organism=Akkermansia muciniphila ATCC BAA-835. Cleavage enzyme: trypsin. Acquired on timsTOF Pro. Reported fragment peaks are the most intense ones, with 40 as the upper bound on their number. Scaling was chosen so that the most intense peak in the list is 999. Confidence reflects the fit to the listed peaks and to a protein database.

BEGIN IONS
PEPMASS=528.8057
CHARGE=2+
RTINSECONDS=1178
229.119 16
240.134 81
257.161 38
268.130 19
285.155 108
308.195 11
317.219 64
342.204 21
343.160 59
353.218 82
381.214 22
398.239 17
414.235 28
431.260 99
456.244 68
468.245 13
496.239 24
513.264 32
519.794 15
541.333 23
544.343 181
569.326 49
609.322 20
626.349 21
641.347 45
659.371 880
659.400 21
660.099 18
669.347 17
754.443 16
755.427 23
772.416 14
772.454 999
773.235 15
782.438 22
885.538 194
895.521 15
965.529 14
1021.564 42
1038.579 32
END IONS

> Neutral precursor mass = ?
Subtract 1.00728 from the m/z and multiply the result by 2: 1055.597 Da.

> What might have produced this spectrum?
GNILDLNLGK
Match confidence: high, 99%

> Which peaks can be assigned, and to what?
317.219 y3; 431.260 y4; 544.343 y5; 659.371 y6; 772.454 y7; 885.538 y8; 285.155 b3; 398.239 b4; 513.264 b5; 626.349 b6; 414.235 y4-NH3; 754.443 y7-H2O; 755.427 y7-NH3; 268.130 b3-NH3; 381.214 b4-NH3; 496.239 b5-NH3; 609.322 b6-NH3; 257.161 a3; 519.794 precursor-H2O^2; 229.119 int. LD; 342.204 int. ILD; 343.160 int. DLN; 456.244 int. NILD

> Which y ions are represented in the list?
y3, y4, y5, y6, y7 and y8.

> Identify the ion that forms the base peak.
The ion observed at m/z 772.454 is y7. It represents the last 7 residues (LDLNLGK), charge 1+.